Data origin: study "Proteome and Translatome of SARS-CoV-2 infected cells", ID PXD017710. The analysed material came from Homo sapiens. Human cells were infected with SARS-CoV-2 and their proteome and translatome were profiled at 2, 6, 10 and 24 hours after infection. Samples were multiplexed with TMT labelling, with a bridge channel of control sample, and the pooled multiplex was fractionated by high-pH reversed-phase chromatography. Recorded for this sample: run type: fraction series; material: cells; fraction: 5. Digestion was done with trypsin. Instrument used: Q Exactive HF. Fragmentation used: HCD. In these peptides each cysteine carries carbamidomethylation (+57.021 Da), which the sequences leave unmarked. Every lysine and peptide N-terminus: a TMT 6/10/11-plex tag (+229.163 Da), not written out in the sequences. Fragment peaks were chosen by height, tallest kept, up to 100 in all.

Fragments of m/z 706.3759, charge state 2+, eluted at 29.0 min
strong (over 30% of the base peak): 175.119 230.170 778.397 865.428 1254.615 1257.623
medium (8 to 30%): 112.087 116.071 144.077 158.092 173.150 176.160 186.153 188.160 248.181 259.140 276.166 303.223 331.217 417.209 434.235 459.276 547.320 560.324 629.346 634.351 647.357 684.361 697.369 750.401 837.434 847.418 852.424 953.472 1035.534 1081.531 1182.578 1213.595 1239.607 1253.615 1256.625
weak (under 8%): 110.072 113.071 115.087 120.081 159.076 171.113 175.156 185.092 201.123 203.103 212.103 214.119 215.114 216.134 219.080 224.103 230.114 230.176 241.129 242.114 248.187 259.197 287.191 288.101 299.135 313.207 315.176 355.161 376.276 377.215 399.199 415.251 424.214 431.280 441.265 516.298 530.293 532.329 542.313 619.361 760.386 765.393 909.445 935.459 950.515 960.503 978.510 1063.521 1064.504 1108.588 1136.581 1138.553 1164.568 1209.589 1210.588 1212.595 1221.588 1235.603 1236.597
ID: TQTSMSLGTTR
Assignment confidence: 0.99
Other contenders: n/a
Molecular formula: C54[13C]4H103N16[15N]O21S
Theoretical neutral mass: 1410.7340 Da
Share of listed intensity explained: 60%
Protein's organism: Homo sapiens
Annotation: 112.087 imm. R-NH3; 158.092 y1-NH3; 159.076 internal-GT; 171.113 internal-LG; 175.119 y1; 185.092 internal-TT-H2O; 201.123 internal-SL; 203.103 internal-TT; 212.103 internal-QT-H2O; 219.080 internal-SM; 230.114 internal-QT; 230.170 whole tag; 259.140 y2-NH3; 276.166 y2; 303.223 a1; 331.217 b1; 377.215 y3; 417.209 y4-NH3; 431.280 a2; 434.235 y4; 441.265 b2-H2O; 459.276 b2; 530.293 y5-NH3; 532.329 a3; 542.313 b3-H2O; 547.320 y5; 560.324 b3; 619.361 a4; 629.346 b4-H2O; 634.351 y6; 647.357 b4; 697.369 parent-H2O++; 750.401 a5; 760.386 b5-H2O; 765.393 y7; 778.397 b5; 837.434 a6; 847.418 b6-H2O; 852.424 y8; 865.428 b6; 935.459 y9-H2O; 950.515 a7; 953.472 y9; 960.503 b7-H2O; 978.510 b7; 1035.534 b8; 1063.521 y10-H2O; 1064.504 y10-NH3; 1081.531 y10; 1108.588 a9; 1136.581 b9